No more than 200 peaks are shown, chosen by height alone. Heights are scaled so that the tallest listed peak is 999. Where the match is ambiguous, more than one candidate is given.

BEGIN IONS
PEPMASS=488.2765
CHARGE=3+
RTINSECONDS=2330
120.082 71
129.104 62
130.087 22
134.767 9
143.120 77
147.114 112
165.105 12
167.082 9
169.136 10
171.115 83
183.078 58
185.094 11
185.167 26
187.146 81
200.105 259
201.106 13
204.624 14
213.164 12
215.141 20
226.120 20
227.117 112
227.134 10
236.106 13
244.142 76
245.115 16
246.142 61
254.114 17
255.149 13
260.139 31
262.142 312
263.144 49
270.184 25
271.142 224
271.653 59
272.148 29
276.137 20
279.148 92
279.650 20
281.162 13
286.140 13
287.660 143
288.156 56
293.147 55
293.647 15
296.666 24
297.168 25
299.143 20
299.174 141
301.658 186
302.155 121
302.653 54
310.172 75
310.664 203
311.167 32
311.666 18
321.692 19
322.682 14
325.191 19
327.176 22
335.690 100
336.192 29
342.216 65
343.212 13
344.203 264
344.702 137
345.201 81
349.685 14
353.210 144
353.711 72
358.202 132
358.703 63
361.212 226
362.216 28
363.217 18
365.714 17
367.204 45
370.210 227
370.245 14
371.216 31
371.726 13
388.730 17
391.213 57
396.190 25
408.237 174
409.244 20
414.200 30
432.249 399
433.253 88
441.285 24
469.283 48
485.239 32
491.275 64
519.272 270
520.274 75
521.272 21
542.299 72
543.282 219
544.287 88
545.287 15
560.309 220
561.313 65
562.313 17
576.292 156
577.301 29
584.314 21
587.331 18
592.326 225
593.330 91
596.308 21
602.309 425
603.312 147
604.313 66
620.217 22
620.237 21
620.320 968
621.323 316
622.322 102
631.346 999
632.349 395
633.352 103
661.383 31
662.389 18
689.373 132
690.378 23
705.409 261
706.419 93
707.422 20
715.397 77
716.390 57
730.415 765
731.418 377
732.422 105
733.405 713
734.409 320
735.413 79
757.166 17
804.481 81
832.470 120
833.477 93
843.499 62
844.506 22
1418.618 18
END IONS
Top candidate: SRFQTLVAQAVDK [secure, 99%]
Modified residues: none; Elemental formula: C64H107N19O20; Error: +9.3 ppm; Matched intensity: 80%; Bonds covered: 11 of 12; Neutral mass: 1461.808 Da; Order taken from the database: S1-R2
Fragment annotation: imm(F) at 120.082 | y1-H2O at 129.104 | y1-NH3 at 130.087 | internal-VA-CO at 143.120 | y1 at 147.114 | internal-VA at 171.115 | internal-LV-CO at 185.167 | internal-TL-CO at 187.146 | internal-AQ at 200.105 | internal-AQ iso1 at 201.106 | internal-LV at 213.164 | internal-TL at 215.141 | b2-NH3 at 227.117 | b2 at 244.142 | y2-NH3 at 245.115 | b4^2+ at 260.139 | y2 at 262.142 | y2 iso1 at 263.144 | internal-AQA at 271.142 | y5-H2O^2+ at 271.653 | internal-AQA iso1 at 272.148 | internal-FQ at 276.137 | internal-AVD at 286.140 | internal-VAQ at 299.174 | b5-H2O^2+ at 301.658 | b5^2+ at 310.664 | b5^2+ iso1 at 311.167 | b5^2+ iso2 at 311.666 | b6-H2O^2+ at 358.202 | b6-H2O^2+ iso1 at 358.703 | y3 at 361.212 | y3 iso1 at 362.216 | y7^2+ at 365.714 | b6^2+ at 367.204 | internal-VAQA at 370.210 | internal-VAQA iso1 at 371.216 | b3 at 391.213 | internal-QAVD at 414.200 | y4 at 432.249 | y4 iso1 at 433.253 | a4 at 491.275 | b4 at 519.272 | b4 iso1 at 520.274 | b4 iso2 at 521.272 | y5-H2O at 542.299 | y5-NH3 at 543.282 | y5-NH3 iso1 at 544.287 | y5-NH3 iso2 at 545.287 | y5 at 560.309 | y5 iso1 at 561.313 | y5 iso2 at 562.313 | a5 at 592.326 | a5 iso1 at 593.330 | b5-H2O at 602.309 | b5-H2O iso1 at 603.312 | b5-H2O iso2 at 604.313 | b5 at 620.320 | b5 iso1 at 621.323 | b5 iso2 at 622.322 | y6 at 631.346 | y6 iso1 at 632.349 | y6 iso2 at 633.352 | a6 at 705.409 | a6 iso1 at 706.419 | a6 iso2 at 707.422 | b6-H2O at 715.397 | y7 at 730.415 | y7 iso1 at 731.418 | y7 iso2 at 732.422 | b6 at 733.405 | b6 iso1 at 734.409 | b6 iso2 at 735.413 | a7 at 804.481 | b7 at 832.470 | b7 iso1 at 833.477 | y8 at 843.499 | y8 iso1 at 844.506

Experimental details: The sample material stems from Homo sapiens. Proteins were cut into peptides with trypsin. The method of fragmentation was HCD.